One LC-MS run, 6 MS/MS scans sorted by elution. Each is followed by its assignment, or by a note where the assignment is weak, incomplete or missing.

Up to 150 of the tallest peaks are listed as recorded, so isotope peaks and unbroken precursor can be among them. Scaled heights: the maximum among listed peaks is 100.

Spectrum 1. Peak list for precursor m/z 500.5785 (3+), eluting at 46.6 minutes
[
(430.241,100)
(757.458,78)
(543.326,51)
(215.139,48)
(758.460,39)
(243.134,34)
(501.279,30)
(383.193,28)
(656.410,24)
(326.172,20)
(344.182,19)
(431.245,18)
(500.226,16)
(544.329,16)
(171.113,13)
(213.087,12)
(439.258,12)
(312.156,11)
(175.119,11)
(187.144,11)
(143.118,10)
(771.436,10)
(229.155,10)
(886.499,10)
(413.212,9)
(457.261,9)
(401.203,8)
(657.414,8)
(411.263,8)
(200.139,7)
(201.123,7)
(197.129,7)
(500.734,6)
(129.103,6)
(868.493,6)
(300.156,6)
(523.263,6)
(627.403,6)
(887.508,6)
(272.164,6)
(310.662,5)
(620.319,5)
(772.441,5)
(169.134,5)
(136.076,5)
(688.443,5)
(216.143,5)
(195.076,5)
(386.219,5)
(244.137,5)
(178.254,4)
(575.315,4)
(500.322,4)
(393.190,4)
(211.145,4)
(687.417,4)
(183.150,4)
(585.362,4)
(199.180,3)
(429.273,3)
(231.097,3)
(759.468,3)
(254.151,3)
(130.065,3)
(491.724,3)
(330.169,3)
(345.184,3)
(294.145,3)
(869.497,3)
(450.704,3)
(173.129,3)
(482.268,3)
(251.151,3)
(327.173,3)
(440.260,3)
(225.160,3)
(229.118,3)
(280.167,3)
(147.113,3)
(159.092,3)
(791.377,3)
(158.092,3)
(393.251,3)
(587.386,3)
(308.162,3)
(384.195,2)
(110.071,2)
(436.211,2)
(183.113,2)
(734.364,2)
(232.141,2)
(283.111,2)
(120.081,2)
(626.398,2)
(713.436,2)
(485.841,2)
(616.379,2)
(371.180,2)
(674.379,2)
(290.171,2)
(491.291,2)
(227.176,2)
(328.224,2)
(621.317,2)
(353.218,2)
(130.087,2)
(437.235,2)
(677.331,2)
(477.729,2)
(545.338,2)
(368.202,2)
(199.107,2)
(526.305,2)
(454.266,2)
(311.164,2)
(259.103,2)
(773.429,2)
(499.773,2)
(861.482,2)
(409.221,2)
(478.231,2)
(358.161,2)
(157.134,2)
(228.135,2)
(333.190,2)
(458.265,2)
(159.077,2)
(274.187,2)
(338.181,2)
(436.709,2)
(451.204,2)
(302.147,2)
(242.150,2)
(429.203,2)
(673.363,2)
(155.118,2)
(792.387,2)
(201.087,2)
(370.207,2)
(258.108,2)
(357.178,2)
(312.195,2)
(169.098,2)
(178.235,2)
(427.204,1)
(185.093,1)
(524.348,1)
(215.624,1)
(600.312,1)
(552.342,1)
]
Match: IHVDGWGGGPNAYR selected as M+1
Estimated probability: 80%
Not ruled out: none of these (prob. 20%)
Measured neutral mass: 1498.714 Da (M+1 peak)
Peak assignments:
* 175.119 = y1
* 338.181 = y2
* 409.221 = y3
* 523.263 = y4
* 620.319 = y5
* 310.662 = y5²⁺
* 677.331 = y6
* 734.364 = y7
* 791.377 = y8
* 251.151 = b2
* 383.193 = b7²⁺
* 158.092 = y1-NH3
* 302.147 = y5-NH3²⁺
* 110.071 = imm(H)
* 136.076 = imm(Y)
* 159.092 = imm(W)
* 311.164 = y5²⁺+i
* 621.317 = y5+i
* 792.387 = y8+i

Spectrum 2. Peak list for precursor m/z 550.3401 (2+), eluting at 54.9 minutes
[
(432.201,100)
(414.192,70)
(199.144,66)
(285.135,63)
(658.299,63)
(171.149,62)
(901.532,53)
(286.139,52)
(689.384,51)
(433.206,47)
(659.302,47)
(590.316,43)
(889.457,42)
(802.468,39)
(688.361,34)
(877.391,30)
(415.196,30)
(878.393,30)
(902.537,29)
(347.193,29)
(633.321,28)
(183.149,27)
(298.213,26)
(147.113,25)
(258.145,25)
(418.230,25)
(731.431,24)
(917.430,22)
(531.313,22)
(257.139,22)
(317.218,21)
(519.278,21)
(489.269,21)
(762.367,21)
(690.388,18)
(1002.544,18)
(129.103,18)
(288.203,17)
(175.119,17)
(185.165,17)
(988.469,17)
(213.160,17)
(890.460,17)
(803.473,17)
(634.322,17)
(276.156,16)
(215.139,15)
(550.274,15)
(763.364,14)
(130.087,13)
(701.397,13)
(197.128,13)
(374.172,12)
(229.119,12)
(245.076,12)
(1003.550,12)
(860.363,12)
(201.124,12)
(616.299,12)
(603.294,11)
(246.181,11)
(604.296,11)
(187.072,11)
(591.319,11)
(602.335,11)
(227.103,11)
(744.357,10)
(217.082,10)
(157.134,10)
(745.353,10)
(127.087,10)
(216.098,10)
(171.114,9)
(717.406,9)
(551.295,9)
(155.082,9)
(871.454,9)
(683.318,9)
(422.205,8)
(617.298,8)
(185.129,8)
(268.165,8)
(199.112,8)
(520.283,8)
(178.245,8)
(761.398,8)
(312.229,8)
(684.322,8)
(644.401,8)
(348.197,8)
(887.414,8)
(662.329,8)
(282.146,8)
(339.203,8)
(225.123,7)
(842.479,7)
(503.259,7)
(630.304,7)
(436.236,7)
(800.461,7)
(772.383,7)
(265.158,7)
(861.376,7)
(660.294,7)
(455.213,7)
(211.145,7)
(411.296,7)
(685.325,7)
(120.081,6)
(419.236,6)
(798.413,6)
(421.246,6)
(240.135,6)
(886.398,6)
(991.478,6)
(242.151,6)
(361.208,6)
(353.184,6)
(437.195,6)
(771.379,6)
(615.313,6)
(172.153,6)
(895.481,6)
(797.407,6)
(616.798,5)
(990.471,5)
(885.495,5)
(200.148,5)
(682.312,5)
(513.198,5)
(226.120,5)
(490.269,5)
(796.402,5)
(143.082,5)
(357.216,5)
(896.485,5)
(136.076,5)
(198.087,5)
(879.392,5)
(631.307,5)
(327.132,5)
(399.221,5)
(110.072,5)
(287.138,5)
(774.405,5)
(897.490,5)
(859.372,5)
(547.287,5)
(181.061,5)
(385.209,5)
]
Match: VVVLVTGN[+0.9840]GLK
Estimated probability: 98%
Measured neutral mass: 1098.666 Da; Residues the ladder does not order: G7-N8, G9-L10
Peak assignments:
* 147.113 = y1
* 317.218 = y3
* 489.269 = y5
* 590.316 = y6
* 689.384 = y7
* 802.468 = y8
* 901.532 = y9
* 199.144 = b2
* 298.213 = b3
* 411.296 = b4
* 129.103 = y1-H2O
* 130.087 = y1-NH3
* 171.149 = a2
* 240.135 = internal VTG-H2O
* 258.145 = internal VTG
* 286.139 = internal N[+0.9840]GL
* 312.229 = internal VVL
* 172.153 = a2+i
* 200.148 = b2+i
* 490.269 = y5+i
* 591.319 = y6+i
* 690.388 = y7+i
* 803.473 = y8+i
* 902.537 = y9+i

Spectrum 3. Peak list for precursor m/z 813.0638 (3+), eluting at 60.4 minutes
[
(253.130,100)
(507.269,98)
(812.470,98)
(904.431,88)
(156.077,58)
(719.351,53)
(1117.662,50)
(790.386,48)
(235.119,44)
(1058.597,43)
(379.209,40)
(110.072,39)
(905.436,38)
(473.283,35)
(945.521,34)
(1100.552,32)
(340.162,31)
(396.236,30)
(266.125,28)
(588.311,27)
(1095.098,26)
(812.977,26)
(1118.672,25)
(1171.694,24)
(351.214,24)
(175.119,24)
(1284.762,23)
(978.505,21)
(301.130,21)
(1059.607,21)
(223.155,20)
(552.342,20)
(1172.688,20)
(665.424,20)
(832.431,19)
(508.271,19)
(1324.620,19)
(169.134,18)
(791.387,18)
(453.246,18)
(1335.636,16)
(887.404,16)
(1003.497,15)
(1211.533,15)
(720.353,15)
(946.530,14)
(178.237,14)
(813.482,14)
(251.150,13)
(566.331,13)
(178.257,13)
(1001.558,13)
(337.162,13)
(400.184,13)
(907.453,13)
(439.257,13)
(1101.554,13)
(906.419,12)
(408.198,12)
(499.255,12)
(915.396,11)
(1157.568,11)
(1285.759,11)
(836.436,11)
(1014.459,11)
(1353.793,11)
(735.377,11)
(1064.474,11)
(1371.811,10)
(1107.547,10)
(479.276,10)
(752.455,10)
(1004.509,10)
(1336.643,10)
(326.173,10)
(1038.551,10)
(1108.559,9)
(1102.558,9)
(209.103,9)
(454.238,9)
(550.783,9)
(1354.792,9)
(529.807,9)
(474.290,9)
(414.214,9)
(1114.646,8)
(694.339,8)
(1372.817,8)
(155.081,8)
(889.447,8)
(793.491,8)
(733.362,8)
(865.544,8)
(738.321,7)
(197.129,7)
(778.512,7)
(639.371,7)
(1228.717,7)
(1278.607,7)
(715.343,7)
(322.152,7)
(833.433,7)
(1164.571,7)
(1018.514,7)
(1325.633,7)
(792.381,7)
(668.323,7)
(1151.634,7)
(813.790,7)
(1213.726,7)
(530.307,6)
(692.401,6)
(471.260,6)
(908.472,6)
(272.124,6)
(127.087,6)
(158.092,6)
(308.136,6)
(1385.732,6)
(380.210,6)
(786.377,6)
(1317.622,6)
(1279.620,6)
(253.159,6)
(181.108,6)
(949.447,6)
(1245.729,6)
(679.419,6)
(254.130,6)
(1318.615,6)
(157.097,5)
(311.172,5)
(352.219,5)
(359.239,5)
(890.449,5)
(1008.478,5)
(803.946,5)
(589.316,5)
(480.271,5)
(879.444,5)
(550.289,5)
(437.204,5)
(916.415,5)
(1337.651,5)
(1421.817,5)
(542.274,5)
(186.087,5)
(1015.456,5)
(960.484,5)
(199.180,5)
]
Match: VGDQVVHTAAEGNGPVNAMDNALR selected as M+2
Estimated probability: 99%
Measured neutral mass: 2436.170 Da (M+2 peak); Residues the ladder does not order: V1-G2, V6-H7, A22-L23
Peak assignments:
* 175.119 = y1
* 359.239 = y3
* 473.283 = y4
* 588.311 = y5
* 719.351 = y6
* 790.386 = y7
* 904.431 = y8
* 1003.497 = y9
* 1100.552 = y10
* 550.783 = y10²⁺
* 1157.568 = y11
* 1018.514 = y20²⁺
* 157.097 = b2
* 272.124 = b3
* 400.184 = b4
* 499.255 = b5
* 735.377 = b7
* 836.436 = b8
* 907.453 = b9
* 454.238 = b9²⁺
* 978.505 = b10
* 1107.547 = b11
* 1164.571 = b12
* 1278.607 = b13
* 1335.636 = b14
* 668.323 = b14²⁺
* 158.092 = y1-NH3
* 887.404 = y8-NH3
* 542.274 = y10-NH3²⁺
* 889.447 = b9-H2O
* 960.484 = b10-H2O
* 1317.622 = b14-H2O
* 471.260 = a5
* 311.172 = internal PVN
* 110.072 = imm(H)
* 474.290 = y4+i
* 589.316 = y5+i
* 720.353 = y6+i
* 791.387 = y7+i
* 890.449 = b9-H2O+i
* 905.436 = y8+i
* 1004.509 = y9+i
* 1101.554 = y10+i
* 1102.558 = y10+2i
* 1108.559 = b11+i
* 1279.620 = b13+i
* 1318.615 = b14-H2O+i
* 1336.643 = b14+i
* 1337.651 = b14+2i

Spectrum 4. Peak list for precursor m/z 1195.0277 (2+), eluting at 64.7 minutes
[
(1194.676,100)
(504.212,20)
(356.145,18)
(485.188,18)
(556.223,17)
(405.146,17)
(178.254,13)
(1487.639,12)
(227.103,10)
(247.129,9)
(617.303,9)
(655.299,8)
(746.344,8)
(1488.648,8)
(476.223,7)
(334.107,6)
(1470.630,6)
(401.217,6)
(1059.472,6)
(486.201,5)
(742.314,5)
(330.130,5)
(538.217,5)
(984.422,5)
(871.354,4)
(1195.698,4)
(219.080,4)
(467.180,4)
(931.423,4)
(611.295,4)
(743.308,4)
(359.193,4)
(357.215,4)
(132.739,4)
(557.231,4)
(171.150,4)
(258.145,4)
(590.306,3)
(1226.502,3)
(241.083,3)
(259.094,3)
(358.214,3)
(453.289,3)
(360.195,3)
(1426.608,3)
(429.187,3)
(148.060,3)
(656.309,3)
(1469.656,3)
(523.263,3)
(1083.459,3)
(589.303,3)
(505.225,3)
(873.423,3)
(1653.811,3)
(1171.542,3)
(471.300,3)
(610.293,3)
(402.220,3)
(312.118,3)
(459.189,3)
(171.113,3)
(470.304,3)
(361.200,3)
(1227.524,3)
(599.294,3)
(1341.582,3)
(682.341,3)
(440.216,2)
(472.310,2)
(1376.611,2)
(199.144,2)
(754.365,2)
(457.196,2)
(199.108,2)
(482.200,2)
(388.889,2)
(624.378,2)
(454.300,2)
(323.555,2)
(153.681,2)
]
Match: M[+15.9949]ADAVIEGQQGQDQPEEEAVVE selected as M+1
Estimated probability: 98%
Source protein: Small ribosomal subunit protein uS2 (rpsB, Q2RJP3); Measured neutral mass: 2388.041 Da (M+1 peak); Residues the ladder does not order: M1-A2, G8-Q9, G11-Q14, P15-V20
Peak assignments:
* 148.060 = y1
* 247.129 = y2
* 219.080 = b2
* 334.107 = b3
* 405.146 = b4
* 504.212 = b5
* 617.303 = b6
* 746.344 = b7
* 931.423 = b9
* 1059.472 = b10
* 1487.639 = b14
* 440.216 = b5-CH4SO
* 486.201 = b5-H2O
* 599.294 = b6-H2O
* 682.341 = b7-CH4SO
* 1227.524 = b12-NH3
* 1341.582 = b13-H2O
* 1469.656 = b14-H2O
* 1470.630 = b14-NH3
* 589.303 = a6
* 312.118 = internal EEA-H2O
* 330.130 = internal EEA
* 356.145 = internal PEE
* 485.188 = internal PEEE
* 556.223 = internal PEEEA
* 557.231 = internal PEEEA+i
* 590.306 = a6+i
* 1488.648 = b14+i

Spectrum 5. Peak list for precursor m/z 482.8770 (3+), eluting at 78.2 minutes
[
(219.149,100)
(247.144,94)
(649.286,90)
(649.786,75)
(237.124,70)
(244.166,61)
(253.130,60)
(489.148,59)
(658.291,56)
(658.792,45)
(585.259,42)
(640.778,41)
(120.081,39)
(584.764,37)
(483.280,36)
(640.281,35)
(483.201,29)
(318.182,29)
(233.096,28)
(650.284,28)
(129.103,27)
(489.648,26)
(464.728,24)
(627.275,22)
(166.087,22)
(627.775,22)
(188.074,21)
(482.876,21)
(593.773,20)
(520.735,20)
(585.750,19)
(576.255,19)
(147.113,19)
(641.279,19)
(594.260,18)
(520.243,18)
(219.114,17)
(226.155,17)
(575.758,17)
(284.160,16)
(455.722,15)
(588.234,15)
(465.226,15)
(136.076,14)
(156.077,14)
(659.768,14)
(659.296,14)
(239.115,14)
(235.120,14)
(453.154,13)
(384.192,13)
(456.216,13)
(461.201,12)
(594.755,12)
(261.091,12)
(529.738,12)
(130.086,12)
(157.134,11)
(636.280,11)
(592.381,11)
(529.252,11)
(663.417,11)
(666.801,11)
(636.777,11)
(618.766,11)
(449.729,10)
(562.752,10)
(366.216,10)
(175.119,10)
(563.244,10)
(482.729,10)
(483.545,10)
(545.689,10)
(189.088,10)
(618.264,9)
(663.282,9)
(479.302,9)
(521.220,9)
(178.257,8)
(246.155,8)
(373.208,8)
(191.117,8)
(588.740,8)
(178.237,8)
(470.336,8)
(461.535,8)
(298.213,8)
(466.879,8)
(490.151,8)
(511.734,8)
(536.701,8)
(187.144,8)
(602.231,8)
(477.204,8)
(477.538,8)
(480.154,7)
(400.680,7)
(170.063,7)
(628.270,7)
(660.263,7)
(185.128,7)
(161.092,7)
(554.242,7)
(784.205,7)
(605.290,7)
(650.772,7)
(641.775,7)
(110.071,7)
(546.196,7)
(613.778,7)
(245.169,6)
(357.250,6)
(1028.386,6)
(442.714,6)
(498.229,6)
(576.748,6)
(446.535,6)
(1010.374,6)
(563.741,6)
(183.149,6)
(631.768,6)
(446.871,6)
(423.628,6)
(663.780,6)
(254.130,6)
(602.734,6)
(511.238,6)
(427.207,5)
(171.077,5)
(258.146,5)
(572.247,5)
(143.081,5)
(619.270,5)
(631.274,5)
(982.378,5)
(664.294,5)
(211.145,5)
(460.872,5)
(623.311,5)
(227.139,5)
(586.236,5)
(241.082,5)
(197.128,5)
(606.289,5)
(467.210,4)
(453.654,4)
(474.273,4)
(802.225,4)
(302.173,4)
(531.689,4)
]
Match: MEEEGTFDLLPK + a calcium ion in place of two protons (+37.947 Da) (site open)
Estimated probability: 90%
Source protein: Small ribosomal subunit protein uS2 (rpsB, Q2RJP3); Measured neutral mass: 1445.609 Da
Peak assignments:
* 147.113 = y1
* 244.166 = y2
* 357.250 = y3
* 470.336 = y4
* 623.311 = y5
* 464.728 = y8²⁺
* 529.252 = y9²⁺
* 593.773 = y10²⁺
* 658.291 = y11²⁺
* 261.091 = b2
* 129.103 = y1-H2O
* 130.086 = y1-NH3
* 226.155 = y2-H2O
* 227.139 = y2-NH3
* 427.207 = y7-H2O²⁺
* 455.722 = y8-H2O²⁺
* 456.216 = y8-NH3²⁺
* 520.243 = y9-H2O²⁺
* 520.735 = y9-NH3²⁺
* 584.764 = y10-H2O²⁺
* 585.259 = y10-NH3²⁺
* 649.286 = y11-H2O²⁺
* 233.096 = a2
* 477.204 = parent-NH3³⁺
* 482.876 = parent³⁺
* 120.081 = imm(F)
* 245.169 = y2+i
* 465.226 = y8²⁺+i
* 477.538 = parent-NH3³⁺+i
* 649.786 = y11-H2O²⁺+i
* 650.284 = y11-H2O²⁺+2i
* 658.792 = y11²⁺+i
* 659.296 = y11²⁺+2i

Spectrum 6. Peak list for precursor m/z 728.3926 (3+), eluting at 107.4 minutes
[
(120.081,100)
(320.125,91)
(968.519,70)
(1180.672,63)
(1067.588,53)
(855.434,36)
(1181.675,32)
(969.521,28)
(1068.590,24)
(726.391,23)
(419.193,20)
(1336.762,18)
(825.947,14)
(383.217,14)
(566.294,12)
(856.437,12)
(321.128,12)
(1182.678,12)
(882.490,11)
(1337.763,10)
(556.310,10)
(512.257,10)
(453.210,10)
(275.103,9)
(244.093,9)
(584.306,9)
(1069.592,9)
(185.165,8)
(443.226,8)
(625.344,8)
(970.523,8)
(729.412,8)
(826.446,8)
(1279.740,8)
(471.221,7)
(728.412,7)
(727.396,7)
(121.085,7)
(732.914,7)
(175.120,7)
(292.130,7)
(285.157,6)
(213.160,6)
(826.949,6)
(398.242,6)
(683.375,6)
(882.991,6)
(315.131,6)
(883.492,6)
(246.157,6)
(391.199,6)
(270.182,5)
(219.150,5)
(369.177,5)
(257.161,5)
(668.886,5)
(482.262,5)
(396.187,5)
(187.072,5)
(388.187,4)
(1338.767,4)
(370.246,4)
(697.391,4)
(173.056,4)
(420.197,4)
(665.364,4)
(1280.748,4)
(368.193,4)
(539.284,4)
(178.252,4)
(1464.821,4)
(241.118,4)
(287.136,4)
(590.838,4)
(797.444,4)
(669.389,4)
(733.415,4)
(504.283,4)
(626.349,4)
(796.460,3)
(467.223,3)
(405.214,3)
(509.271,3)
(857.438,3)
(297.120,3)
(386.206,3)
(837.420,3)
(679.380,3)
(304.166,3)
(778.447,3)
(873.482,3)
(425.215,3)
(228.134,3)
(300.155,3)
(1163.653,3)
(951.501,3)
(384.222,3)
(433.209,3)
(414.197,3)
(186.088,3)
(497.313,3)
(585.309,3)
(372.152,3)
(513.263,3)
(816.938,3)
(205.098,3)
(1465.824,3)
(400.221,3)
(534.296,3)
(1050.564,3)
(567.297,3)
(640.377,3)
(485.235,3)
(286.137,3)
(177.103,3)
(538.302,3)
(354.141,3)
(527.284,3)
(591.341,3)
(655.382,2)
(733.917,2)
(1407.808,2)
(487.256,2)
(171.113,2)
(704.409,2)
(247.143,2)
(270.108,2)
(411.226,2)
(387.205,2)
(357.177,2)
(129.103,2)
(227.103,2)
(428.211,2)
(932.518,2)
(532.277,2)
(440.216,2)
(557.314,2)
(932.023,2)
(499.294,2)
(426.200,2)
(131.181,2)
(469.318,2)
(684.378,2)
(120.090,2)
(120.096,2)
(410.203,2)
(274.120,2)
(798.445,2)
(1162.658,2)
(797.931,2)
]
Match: DGFVLGEGAGVLVLETLEHAR selected as M+1
Estimated probability: 99%
Measured neutral mass: 2182.156 Da (M+1 peak); Residues the ladder does not order: D1-G2, G6-E7
Peak assignments:
* 175.120 = y1
* 246.157 = y2
* 383.217 = y3
* 512.257 = y4
* 625.344 = y5
* 726.391 = y6
* 855.434 = y7
* 968.519 = y8
* 1067.588 = y9
* 534.296 = y9²⁺
* 1180.672 = y10
* 590.838 = y10²⁺
* 1279.740 = y11
* 640.377 = y11²⁺
* 1336.762 = y12
* 668.886 = y12²⁺
* 1407.808 = y13
* 704.409 = y13²⁺
* 1464.821 = y14
* 732.914 = y14²⁺
* 825.947 = y16²⁺
* 882.490 = y17²⁺
* 932.023 = y18²⁺
* 173.056 = b2
* 320.125 = b3
* 419.193 = b4
* 532.277 = b5
* 304.166 = y5-H2O²⁺
* 837.420 = y7-H2O
* 951.501 = y8-NH3
* 1050.564 = y9-NH3
* 1162.658 = y10-H2O
* 1163.653 = y10-NH3
* 816.938 = y16-H2O²⁺
* 873.482 = y17-H2O²⁺
* 292.130 = a3
* 391.199 = a4
* 504.283 = a5
* 171.113 = internal LG
* 177.103 = internal GF-CO
* 185.165 = internal VL-CO
* 186.088 = internal GAG
* 187.072 = internal GE
* 205.098 = internal GF
* 213.160 = internal VL
* 219.150 = internal FV-CO
* 228.134 = internal AGV
* 244.093 = internal GEG
* 247.143 = internal FV
* 270.182 = internal VLG
* 285.157 = internal GAGV
* 300.155 = internal LGE
* 315.131 = internal GEGA
* 357.177 = internal LGEG
* 120.081 = imm(F)
* 121.085 = imm(F)+i
* 321.128 = b3+i
* 384.222 = y3+i
* 420.197 = b4+i
* 513.263 = y4+i
* 591.341 = y10²⁺+i
* 626.349 = y5+i
* 669.389 = y12²⁺+i
* 727.396 = y6+i
* 733.415 = y14²⁺+i
* 733.917 = y14²⁺+2i
* 826.446 = y16²⁺+i
* 826.949 = y16²⁺+2i
* 856.437 = y7+i
* 857.438 = y7+2i
* 882.991 = y17²⁺+i
* 883.492 = y17²⁺+2i
* 932.518 = y18²⁺+i
* 969.521 = y8+i
* 970.523 = y8+2i
* 1068.590 = y9+i
* 1069.592 = y9+2i
* 1181.675 = y10+i
* 1182.678 = y10+2i
* 1280.748 = y11+i
* 1337.763 = y12+i
* 1338.767 = y12+2i
* 1465.824 = y14+i

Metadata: Organism: Moorella thermoacetica ATCC 39073. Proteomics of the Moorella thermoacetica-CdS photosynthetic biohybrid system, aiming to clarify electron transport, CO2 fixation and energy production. Digestion enzyme: trypsin. MS/MS on Orbitrap Fusion Lumos, fragmentation by HCD.